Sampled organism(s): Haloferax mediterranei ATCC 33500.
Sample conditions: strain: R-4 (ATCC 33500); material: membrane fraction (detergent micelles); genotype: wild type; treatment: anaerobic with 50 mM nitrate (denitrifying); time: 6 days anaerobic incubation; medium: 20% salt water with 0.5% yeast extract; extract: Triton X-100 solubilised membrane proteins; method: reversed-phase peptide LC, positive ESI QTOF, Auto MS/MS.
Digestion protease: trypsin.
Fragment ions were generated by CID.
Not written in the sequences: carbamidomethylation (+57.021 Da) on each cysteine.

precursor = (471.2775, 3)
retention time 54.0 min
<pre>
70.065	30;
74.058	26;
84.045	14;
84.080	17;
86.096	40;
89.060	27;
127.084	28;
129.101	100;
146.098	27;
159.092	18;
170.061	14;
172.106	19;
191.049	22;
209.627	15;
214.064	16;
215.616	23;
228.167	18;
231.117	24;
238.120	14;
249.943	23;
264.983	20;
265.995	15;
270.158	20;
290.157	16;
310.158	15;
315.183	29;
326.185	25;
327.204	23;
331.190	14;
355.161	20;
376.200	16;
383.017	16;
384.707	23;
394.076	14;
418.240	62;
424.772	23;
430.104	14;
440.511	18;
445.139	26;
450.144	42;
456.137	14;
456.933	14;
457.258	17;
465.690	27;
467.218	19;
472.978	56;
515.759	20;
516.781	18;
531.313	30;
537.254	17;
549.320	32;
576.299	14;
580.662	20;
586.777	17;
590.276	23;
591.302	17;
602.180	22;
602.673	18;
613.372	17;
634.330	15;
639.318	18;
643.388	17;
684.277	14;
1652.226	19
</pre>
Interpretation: not identified
Observed mass: 1410.811 Da